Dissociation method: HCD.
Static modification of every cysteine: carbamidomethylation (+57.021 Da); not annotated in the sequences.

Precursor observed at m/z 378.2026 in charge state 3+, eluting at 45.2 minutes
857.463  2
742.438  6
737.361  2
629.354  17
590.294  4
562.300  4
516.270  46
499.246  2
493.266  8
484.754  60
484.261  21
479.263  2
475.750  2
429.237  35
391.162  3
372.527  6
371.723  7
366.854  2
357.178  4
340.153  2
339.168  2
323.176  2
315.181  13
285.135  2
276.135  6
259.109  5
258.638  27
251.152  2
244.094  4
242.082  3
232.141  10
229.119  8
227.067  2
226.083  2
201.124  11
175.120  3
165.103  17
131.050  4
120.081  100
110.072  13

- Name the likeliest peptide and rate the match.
  FQDLLHFGR
Probability correct: 99%
Not ruled out: none

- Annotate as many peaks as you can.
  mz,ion
175.120,y1
232.141,y2
516.270,y4
258.638,y4++
629.354,y5
315.181,y5++
742.438,y6
371.723,y6++
857.463,y7
429.237,y7++
493.266,y8++
276.135,b2
391.162,b3
499.246,y4-NH3
484.261,y8-H2O++
484.754,y8-NH3++
259.109,b2-NH3
737.361,b6-NH3
372.527,parent-NH3+++
201.124,int DL-CO
229.119,int DL
244.094,int QD
251.152,int LH
285.135,int HF
357.178,int QDL
479.263,int DLLH
110.072,imm H
120.081,imm F

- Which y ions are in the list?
  y1, y2, y4, y5, y6, y7 and y8.